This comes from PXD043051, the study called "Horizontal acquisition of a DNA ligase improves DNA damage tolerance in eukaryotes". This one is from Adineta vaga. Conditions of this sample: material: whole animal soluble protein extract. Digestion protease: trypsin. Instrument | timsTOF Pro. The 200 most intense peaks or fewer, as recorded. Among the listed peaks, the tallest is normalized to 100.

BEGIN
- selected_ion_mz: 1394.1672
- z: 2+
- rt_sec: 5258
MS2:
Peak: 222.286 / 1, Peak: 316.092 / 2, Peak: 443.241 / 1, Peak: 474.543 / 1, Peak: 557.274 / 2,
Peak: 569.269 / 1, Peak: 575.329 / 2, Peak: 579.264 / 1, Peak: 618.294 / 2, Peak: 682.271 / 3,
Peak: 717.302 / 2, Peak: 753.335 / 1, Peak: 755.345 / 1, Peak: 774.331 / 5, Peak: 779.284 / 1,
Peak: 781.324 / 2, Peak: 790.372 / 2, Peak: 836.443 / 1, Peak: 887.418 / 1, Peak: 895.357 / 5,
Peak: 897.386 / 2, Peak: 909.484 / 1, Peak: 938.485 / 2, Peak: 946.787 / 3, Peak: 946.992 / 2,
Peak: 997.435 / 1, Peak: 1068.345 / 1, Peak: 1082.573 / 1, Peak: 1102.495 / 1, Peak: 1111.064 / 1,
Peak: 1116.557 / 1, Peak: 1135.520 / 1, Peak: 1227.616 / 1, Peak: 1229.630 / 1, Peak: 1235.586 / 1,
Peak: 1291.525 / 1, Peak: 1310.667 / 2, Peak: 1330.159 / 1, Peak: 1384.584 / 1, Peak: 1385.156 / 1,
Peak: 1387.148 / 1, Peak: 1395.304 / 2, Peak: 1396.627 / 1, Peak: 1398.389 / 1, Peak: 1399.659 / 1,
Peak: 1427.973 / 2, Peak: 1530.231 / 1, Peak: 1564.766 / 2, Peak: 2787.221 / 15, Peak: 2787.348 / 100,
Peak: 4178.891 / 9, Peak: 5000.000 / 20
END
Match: MAYMAGGVNPQIQQALNLLGC(cam)NGPNR
Match probability: 0.60
Runners-up: other, 0.40
Peaks accounted for: 443.241 (y4), 557.274 (y5), 717.302 (y6), 774.331 (y7), 887.418 (y8), 1227.616 (y11), 946.992 (y17 2+), 682.271 (b7), 781.324 (b8), 938.485 (y17-NH3 2+), 1102.495 (b11-H2O), 753.335 (a8), 1385.156 (precursor-H2O 2+), 2787.348 (precursor)